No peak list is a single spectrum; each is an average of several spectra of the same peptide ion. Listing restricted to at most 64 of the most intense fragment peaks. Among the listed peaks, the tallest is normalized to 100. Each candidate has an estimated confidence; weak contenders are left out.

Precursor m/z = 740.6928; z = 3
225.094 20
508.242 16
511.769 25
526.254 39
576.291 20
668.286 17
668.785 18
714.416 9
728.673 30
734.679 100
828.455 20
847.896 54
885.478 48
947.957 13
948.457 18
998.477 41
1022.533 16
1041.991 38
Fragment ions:
| m/z | ion |
|---|---|
| 714.416 | y(6) |
| 828.455 | y(7) +N |
| 885.478 | y(8) +G |
| 1022.533 | y(9) +H |
| 511.769 | y(9)(2+) |
| 576.291 | y(10)(2+) +E |
| 847.896 | y(15)(2+) |
| 947.957 | y(17)(2+) +SL |
| 998.477 | y(18)(2+) +T |
| 1041.991 | y(19)(2+) +S |
| 225.094 | b(2) +HS |
| 526.254 | b(5) +TSL |
| 668.286 | b(12)(2+) |
| 508.242 | b(5)-H2O |
| 734.679 | p-H2O(3+) |
| 668.785 | b(12)(2+) 13C |
| 948.457 | y(17)(2+) 13C |
Assignment: HSTSLPTETDEHGNVNNVIR
How sure: high
Runners-up: none
Formula: C91H146N30O35
Monoisotopic mass: 2219.0567 Da
Explained intensity: 94%
Backbone bonds with an ion: 9 of 19
Residues the ladder does not order: S4-L5, P6-D10, V15-R20

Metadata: Material from Zea mays was analysed. MS/MS fragmentation: CID.